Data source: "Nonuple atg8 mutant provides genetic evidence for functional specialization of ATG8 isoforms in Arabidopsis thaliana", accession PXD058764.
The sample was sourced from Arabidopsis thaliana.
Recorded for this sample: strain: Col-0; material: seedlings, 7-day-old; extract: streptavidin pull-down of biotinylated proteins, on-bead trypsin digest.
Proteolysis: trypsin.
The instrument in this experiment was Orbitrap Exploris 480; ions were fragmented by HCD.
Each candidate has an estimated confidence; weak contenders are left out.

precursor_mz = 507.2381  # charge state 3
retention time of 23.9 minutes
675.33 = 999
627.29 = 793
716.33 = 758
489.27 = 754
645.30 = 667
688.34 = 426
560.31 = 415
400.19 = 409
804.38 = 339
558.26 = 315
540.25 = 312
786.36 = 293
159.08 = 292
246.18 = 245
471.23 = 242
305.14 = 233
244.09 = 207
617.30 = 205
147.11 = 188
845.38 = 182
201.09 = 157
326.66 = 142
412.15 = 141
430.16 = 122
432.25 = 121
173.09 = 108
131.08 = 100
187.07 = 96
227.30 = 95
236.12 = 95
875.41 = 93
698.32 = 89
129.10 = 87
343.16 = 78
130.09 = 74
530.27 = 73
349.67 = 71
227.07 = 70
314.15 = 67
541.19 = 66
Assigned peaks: 147.11: y1 +K, 246.18: y2 +V, 432.25: y4 +GE, 489.27: y5 +G, 560.31: y6 +A, 675.33: y7 +N(deam), 804.38: y8 +E, 875.41: y9 +A, 400.19: b3 +RQD, 471.23: b4 +A, 236.12: b4²⁺, 558.26: b5 +S, 645.30: b6 +S, 716.33: b7 +A, 845.38: b8 +E, 129.10: y1-H2O, 130.09: y1-NH3, 786.36: y8-H2O, 540.25: b5-H2O, 627.29: b6-H2O, 314.15: b6-H2O²⁺, 698.32: b7-H2O, 349.67: b7-H2O²⁺, 530.27: a5, 617.30: a6, 688.34: a7, 131.08: int(AS-CO), 159.08: int(AS), 173.09: int(AE-CO), 187.07: int(DA), 201.09: int(AE), 244.09: int(QD), 343.16: int(GGEV)
Candidate sequences:
1. RQDASSAEN(deam)AGGEVK | very high, 99%
Formula: C59H98N20O27
Calculated monoisotopic mass: 1518.6910 Da
Precursor mass error: +0.9 ppm
Matched intensity: 92%
Cleavages seen: 11 of 14
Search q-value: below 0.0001
Precursor neutral mass: 1518.692 Da
Order not shown by the fragments: R1-D3, G12-E13